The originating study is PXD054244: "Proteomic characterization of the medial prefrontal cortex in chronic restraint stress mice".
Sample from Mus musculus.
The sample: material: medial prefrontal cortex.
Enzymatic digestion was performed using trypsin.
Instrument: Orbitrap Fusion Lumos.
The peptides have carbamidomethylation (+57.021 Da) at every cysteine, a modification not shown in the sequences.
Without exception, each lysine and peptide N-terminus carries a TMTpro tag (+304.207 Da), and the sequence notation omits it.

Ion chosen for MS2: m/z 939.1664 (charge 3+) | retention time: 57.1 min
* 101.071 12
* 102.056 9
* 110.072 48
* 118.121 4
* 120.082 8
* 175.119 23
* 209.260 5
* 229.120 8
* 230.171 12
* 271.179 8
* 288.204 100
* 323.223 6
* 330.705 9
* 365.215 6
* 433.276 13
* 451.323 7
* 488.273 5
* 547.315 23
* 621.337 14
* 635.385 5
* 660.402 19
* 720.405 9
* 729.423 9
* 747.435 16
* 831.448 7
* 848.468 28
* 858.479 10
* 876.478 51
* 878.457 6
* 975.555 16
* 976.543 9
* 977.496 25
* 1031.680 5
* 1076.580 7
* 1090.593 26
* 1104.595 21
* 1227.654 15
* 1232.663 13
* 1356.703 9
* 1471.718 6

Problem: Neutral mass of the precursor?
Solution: Neutral mass: 2814.477 Da; formula: (m/z − 1.00728) × 3.

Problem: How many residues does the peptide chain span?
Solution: Peptide length = 21 residues.

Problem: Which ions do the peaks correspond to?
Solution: y1 (175.12) | y2 (288.20) | y5 (621.34) | y6 (720.41) | y7 (848.47) | y8 (977.50) | y9 (1090.59) | y10 (1227.65) | y11 (1356.70) | b1 (433.28) | b2 (547.32) | b3 (660.40) | b4 (747.44) | b5 (876.48) | b6 (975.56) | b7 (1104.60) | b8 (1232.66) | y2-NH3 (271.18) | y7-NH3 (831.45) | b4-H2O (729.42) | b5-H2O (858.48) | int(EV) (229.12) | Q immonium (101.07) | E immonium (102.06) | H immonium (110.07) | F immonium (120.08)

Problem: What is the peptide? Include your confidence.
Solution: QNLSEVEQLNEHLEQVAFDLR
Probability correct: 90%
Close rivals: none

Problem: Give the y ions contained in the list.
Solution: y1, y2, y5, y6, y7, y8, y9, y10 and y11.